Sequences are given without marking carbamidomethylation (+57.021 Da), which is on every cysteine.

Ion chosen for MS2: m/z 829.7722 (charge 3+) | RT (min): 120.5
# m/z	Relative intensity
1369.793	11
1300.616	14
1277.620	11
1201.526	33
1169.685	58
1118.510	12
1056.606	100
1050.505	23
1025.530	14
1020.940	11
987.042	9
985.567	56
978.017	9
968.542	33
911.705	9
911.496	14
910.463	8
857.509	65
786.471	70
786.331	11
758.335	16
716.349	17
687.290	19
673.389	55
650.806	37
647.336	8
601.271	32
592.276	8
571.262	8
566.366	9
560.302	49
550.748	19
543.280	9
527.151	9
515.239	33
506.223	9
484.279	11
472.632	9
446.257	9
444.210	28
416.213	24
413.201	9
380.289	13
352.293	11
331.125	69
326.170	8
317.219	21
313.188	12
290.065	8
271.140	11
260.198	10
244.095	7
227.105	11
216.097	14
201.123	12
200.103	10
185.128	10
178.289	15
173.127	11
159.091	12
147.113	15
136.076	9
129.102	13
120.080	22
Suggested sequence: TNDIAGDGTTTATVLAQAILNEGIK (0.99)
PTMs: none | Precursor error: +3.4 ppm | Share of listed intensity explained: 70% | Bond coverage: 17 of 24 | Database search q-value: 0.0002
Fragment matches: y1-H2O 129.102, y1 147.113, int(TV-CO) 173.127, int(IA) 185.128, int(AQ) 200.103, int(TV) 201.123, b2 216.097, int(NE) 244.095, y2 260.198, int(AQA) 271.140, int(LAQ) 313.188, y3 317.219, b3 331.125, a4 416.213, b4 444.210, y4 446.257, y9-H2O^2 484.279, b5 515.239, y5-NH3 543.280, y5 560.302, y6 673.389, b7 687.290, y7 786.471, y8 857.509, y9-NH3 968.542, y20-H2O^2 978.017, y9 985.567, y20^2 987.042, y10 1056.606, b12 1118.510, y11 1169.685, b13-H2O 1201.526, b14-H2O 1300.616, y13 1369.793

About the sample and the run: Digestion protease: trypsin. Setup: LTQ Orbitrap, HCD.